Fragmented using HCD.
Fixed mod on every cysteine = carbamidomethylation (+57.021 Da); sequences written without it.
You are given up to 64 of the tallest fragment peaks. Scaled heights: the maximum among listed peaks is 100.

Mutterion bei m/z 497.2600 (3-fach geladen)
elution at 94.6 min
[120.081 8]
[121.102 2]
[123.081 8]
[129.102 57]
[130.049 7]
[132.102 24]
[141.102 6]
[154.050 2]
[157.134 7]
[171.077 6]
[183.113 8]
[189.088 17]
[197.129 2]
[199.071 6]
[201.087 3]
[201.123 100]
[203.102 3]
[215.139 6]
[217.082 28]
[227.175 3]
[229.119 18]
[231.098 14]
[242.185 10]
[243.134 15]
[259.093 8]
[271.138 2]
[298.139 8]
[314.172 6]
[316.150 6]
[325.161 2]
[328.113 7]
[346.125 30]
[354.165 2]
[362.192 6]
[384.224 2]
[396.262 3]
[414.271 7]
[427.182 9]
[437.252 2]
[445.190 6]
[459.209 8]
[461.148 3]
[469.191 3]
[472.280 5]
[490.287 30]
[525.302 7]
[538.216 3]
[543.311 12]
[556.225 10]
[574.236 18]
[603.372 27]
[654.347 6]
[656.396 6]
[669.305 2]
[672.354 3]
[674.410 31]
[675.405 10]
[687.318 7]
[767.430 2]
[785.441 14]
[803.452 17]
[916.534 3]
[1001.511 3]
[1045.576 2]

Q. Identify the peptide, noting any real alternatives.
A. DLSEELEALKTEL [secure, 99%]

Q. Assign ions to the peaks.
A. 132.102 y(1), 189.088 internal SE-CO, 199.071 internal SE-H2O, 201.087 internal EA, 201.123 a(2), 203.102 internal TE-CO, 217.082 internal SE, 229.119 b(2), 231.098 internal TE, 242.185 internal LK, 243.134 y(2)-H2O, 259.093 internal EE, 298.139 b(3)-H2O, 314.172 internal LEA, 316.150 b(3), 328.113 internal SEE-H2O, 346.125 internal SEE, 362.192 y(3), 414.271 internal ALKT, 427.182 b(4)-H2O, 445.190 b(4), 459.209 internal LSEE, 472.280 y(4)-H2O, 490.287 y(4), 556.225 b(5)-H2O, 574.236 b(5), 603.372 y(5), 656.396 y(6)-H2O, 669.305 b(6)-H2O, 674.410 y(6), 687.318 b(6), 785.441 y(7)-H2O, 803.452 y(7), 916.534 y(8), 1045.576 y(9)

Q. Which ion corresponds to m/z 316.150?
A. Peak at m/z 316.150, assigned b(3): the first 3 residues (DLS), charge 1+.

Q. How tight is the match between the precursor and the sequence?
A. Calculation gives m/z 497.2592, hence an error of +1.5 ppm.

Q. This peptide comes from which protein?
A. Myosin-10 (MYH10, P35580), residues 1143 to 1155.

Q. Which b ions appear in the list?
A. b2, b3, b4, b5 and b6.